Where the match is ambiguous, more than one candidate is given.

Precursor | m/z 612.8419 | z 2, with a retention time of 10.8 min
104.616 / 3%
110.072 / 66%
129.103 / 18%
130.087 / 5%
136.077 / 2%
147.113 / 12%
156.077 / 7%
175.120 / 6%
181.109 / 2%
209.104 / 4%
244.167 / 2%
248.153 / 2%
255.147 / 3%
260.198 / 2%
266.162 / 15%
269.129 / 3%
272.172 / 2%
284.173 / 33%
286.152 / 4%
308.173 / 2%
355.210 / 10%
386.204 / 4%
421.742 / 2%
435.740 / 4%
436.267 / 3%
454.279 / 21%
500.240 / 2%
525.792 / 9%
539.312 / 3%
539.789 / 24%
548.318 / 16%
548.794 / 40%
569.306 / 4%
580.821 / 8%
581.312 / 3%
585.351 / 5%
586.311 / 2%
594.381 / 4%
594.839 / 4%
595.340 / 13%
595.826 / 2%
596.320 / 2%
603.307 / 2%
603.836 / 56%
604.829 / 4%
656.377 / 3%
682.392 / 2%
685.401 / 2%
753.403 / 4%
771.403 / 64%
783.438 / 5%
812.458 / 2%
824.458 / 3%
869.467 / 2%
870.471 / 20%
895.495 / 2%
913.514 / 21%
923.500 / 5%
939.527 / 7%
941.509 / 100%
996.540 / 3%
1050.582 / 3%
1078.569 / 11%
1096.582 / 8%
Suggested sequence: ERGVTIDVAHK
Conf.: confident, 99%
PTMs: none | Chemical formula: C52H89N17O17 | Calculated monoisotopic mass: 1223.6622 Da | Source protein: Elongation factor 1-alpha (tuf, Q6LXI1) | Observed mass: 1223.669 Da | Order taken from the database: G3-V4
Fragment assignments: {"110.072": "H immonium", "129.103": "y1-H2O", "130.087": "y1-NH3", "147.113": "y1", "181.109": "internal-AH-CO", "209.104": "internal-AH", "266.162": "y2-H2O", "269.129": "b2-NH3", "284.173": "y2", "286.152": "b2", "308.173": "internal-VAH", "355.210": "y3", "386.204": "b7^2+", "435.740": "b8^2+", "436.267": "y4-H2O", "454.279": "y4", "539.312": "y10-H2O^2+", "539.789": "b10^2+", "548.318": "y10^2+", "569.306": "y5", "603.836": "p-H2O^2+", "656.377": "b6", "682.392": "y6", "771.403": "b7", "783.438": "y7", "870.471": "b8", "913.514": "a9", "923.500": "b9-H2O", "939.527": "y9", "941.509": "b9", "1078.569": "b10"}

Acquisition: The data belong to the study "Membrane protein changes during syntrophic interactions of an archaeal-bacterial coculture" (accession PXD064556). Organisms in this study: Nitratidesulfovibrio vulgaris str. Hildenborough and Methanococcus maripaludis S2. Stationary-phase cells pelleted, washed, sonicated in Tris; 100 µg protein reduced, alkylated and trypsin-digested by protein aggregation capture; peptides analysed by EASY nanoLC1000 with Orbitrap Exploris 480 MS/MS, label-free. Conditions of this sample: material: whole cells; medium: CCMA medium, anaerobic, 37 °C; time: stationary phase. Protein digestion was performed with trypsin. Instrument: Orbitrap Exploris 480; fragmentation: HCD.